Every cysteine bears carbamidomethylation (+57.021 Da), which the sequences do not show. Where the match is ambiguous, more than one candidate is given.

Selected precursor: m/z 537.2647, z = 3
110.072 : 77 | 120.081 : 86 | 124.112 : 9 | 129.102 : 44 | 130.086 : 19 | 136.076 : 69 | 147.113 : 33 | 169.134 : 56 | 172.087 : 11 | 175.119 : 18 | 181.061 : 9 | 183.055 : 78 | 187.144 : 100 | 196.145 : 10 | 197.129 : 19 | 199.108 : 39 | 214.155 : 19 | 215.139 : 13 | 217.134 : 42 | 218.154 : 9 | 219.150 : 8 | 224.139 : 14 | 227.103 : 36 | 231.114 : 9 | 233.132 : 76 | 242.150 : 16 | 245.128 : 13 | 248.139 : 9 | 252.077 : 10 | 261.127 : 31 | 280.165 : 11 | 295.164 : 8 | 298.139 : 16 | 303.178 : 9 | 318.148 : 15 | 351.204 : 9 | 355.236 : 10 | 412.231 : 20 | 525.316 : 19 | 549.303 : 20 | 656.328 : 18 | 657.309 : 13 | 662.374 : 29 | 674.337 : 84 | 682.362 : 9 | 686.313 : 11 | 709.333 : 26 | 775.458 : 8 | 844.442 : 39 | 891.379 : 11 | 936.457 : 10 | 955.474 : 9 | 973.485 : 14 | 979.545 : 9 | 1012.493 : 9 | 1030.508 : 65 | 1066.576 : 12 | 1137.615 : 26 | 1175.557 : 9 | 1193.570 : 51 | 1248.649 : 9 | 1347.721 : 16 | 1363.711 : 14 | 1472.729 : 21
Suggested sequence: M(+15.99)LGVYGEGLHSFAGR (0.99)
PTMs: oxidation on M1; Neutral mass: 1608.772 Da
Annotated peaks:
110.072 : 77 imm H | 120.081 : 86 imm F | 124.112 : 9 none | 129.102 : 44 none | 130.086 : 19 none | 136.076 : 69 imm Y | 147.113 : 33 none | 169.134 : 56 none | 172.087 : 11 none | 175.119 : 18 y1 | 181.061 : 9 none | 183.055 : 78 none | 187.144 : 100 none | 196.145 : 10 none | 197.129 : 19 b2-CH4SO | 199.108 : 39 none | 214.155 : 19 none | 215.139 : 13 none | 217.134 : 42 none | 218.154 : 9 none | 219.150 : 8 none | 224.139 : 14 none | 227.103 : 36 none | 231.114 : 9 none | 233.132 : 76 a2 | 242.150 : 16 none | 245.128 : 13 none | 248.139 : 9 none | 252.077 : 10 none | 261.127 : 31 b2 | 280.165 : 11 none | 295.164 : 8 none | 298.139 : 16 none | 303.178 : 9 y3 | 318.148 : 15 b3 | 351.204 : 9 none | 355.236 : 10 none | 412.231 : 20 none | 525.316 : 19 none | 549.303 : 20 none | 656.328 : 18 y6-H2O | 657.309 : 13 y6-NH3 | 662.374 : 29 none | 674.337 : 84 y6 | 682.362 : 9 none | 686.313 : 11 none | 709.333 : 26 b14-H2O 2+ | 775.458 : 8 none | 844.442 : 39 y8 | 891.379 : 11 none | 936.457 : 10 b9 | 955.474 : 9 y9-H2O | 973.485 : 14 y9 | 979.545 : 9 none | 1012.493 : 9 y10-H2O | 1030.508 : 65 y10 | 1066.576 : 12 none | 1137.615 : 26 none | 1175.557 : 9 y11-H2O | 1193.570 : 51 y11 | 1248.649 : 9 none | 1347.721 : 16 none | 1363.711 : 14 none | 1472.729 : 21 none

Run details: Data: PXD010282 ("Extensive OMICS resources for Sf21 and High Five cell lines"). Organisms in this study: Spodoptera frugiperda and Trichoplusia ni. Recorded for this sample: strain: Sf21; material: cells; extract: tryptic peptides, high pH reversed-phase prefractionated; method: MaxQuant Andromeda peak list, HCD FTMS. enzyme=trypsin. Peaks come from MaxQuant's processed lists, in which most multiply charged fragments are given as 1+.